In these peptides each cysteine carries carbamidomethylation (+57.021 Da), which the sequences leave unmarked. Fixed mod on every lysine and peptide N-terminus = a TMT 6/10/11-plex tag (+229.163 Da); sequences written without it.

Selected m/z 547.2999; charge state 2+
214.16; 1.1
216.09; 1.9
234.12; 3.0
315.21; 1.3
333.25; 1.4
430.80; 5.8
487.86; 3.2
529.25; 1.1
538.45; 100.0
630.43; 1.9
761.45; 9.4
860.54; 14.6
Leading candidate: TWLMVNT
Confidence: 0.98
Elemental formula: C47[13C]4H81N10[15N]O13S; Error: +1.1 ppm; Matched intensity: 96%; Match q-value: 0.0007; Protein: Endoplasmic reticulum aminopeptidase 2 (ERAP2, Q6P179); Species: Homo sapiens
Assigned peaks: 216.09: y2-18; 234.12: y2; 315.21: y3-18; 333.25: y3; 430.80: b5^2+; 538.45: precursor-18^2+; 630.43: b3; 761.45: b4; 860.54: b5

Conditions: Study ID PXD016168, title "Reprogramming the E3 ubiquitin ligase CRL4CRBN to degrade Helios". Source species: Homo sapiens. Experimental condition: run type: fraction series; strain: Jurkat; material: cells; health: T-cell acute lymphoblastic leukemia cell line; time: 4 hours; tmt channels: vehicle (DMSO) x3, ALV1 1 µM, ALV2 1 µM; fraction: 24. Protease used: trypsin. Which instrument and fragmentation? Orbitrap Fusion Lumos and CID. Low-resolution MS/MS; allow 0.5 m/z on fragment masses.